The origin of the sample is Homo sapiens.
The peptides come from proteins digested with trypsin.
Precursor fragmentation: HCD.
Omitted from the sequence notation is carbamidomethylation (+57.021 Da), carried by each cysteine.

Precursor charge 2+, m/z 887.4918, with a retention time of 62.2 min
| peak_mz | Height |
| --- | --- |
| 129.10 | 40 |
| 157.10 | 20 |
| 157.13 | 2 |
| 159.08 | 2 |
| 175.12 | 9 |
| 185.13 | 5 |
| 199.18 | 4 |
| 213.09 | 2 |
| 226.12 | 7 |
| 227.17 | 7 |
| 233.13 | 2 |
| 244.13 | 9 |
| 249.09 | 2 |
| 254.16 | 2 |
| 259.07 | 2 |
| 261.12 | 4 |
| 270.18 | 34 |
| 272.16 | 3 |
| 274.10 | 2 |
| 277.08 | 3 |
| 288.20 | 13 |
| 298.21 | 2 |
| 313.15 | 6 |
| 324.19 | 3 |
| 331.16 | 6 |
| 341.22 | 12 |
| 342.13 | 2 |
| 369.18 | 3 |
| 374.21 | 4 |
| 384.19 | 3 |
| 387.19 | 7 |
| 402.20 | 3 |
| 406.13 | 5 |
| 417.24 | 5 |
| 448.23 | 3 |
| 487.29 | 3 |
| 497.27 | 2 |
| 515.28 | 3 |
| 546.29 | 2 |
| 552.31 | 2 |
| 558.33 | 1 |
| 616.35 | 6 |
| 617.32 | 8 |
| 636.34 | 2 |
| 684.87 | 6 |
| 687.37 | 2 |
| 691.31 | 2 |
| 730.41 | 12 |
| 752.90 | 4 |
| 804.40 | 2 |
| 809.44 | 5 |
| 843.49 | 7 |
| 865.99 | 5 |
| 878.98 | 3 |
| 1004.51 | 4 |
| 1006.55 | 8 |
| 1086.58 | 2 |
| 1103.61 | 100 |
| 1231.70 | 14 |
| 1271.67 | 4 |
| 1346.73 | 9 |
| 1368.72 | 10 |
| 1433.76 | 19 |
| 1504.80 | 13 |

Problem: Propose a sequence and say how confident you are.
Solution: (carb)-ILASDKPYILAEELR
Certainty: 0.99
Other candidates: n/a

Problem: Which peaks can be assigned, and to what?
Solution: 175.12 [y1], 288.20 [y2], 417.24 [y3], 546.29 [y4], 617.32 [y5], 730.41 [y6], 843.49 [y7], 1006.55 [y8], 1103.61 [y9], 552.31 [y9 2+], 1231.70 [y10], 616.35 [y10 2+], 1346.73 [y11], 1433.76 [y12], 1504.80 [y13], 752.90 [y13 2+], 809.44 [y14 2+], 157.10 [b1], 270.18 [b2], 341.22 [b3], 1086.58 [y9-NH3], 129.10 [a1], 878.98 [prec-NH3 2+], 157.13 [internal LA-CO], 159.08 [internal AS], 185.13 [internal LA], 199.18 [internal IL-CO], 227.17 [internal IL], 233.13 [internal PY-CO], 244.13 [internal DK], 261.12 [internal PY], 272.16 [internal LAS], 274.10 [internal ASD], 298.21 [internal ILA], 313.15 [internal SDK-H2O], 331.16 [internal SDK], 374.21 [internal PYI], 387.19 [internal LASD], 402.20 [internal ASDK], 487.29 [internal PYIL], 558.33 [internal PYILA], 687.37 [internal PYILAE]

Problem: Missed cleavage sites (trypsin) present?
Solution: No, none.

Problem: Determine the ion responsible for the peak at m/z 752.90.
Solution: m/z 752.90: y13 2+, the last 13 residues (ASDKPYILAEELR), charge 2+.